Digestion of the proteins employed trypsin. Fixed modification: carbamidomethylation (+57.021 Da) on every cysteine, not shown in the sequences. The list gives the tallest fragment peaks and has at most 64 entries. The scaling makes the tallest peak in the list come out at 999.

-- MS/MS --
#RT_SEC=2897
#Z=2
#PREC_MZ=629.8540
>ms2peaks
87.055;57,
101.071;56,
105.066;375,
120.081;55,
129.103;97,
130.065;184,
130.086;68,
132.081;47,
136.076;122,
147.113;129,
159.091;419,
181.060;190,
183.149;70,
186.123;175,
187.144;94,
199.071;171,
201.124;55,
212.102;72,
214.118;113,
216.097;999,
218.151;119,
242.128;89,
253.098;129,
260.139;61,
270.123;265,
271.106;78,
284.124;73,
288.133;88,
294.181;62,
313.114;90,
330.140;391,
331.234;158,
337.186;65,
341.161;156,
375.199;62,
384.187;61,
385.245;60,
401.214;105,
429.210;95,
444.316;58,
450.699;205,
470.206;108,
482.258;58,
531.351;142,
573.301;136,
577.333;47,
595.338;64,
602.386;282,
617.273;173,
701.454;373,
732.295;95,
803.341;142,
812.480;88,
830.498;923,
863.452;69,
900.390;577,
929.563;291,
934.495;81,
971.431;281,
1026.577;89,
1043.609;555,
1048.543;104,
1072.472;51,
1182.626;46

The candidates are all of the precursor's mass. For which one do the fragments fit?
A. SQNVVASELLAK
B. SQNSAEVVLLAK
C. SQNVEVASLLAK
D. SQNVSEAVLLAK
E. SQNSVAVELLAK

SQNVEVASLLAK, option C. b and y ions matched: 10 for A, 8 for B, 13 for C, 10 for D and 8 for E.

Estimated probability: 99%
Peak annotations:
147.11 → y_1 +K
218.15 → y_2 +A
331.23 → y_3 +L
444.32 → y_4 +L
531.35 → y_5 +S
602.39 → y_6 +A
701.45 → y_7 +V
830.50 → y_8 +E
929.56 → y_9 +V
1043.61 → y_10 +N
216.10 → b_2 +SQ
330.14 → b_3 +N
429.21 → b_4 +V
129.10 → y_1-H2O
130.09 → y_1-NH3
201.12 → y_2-NH3
812.48 → y_8-H2O
1026.58 → y_10-NH3
577.33 → y_11-H2O++
199.07 → b_2-NH3
313.11 → b_3-NH3
401.21 → a_4
186.12 → internal-NV-CO
214.12 → internal-NV
385.25 → internal-ASLL
87.06 → immonium N
101.07 → immonium Q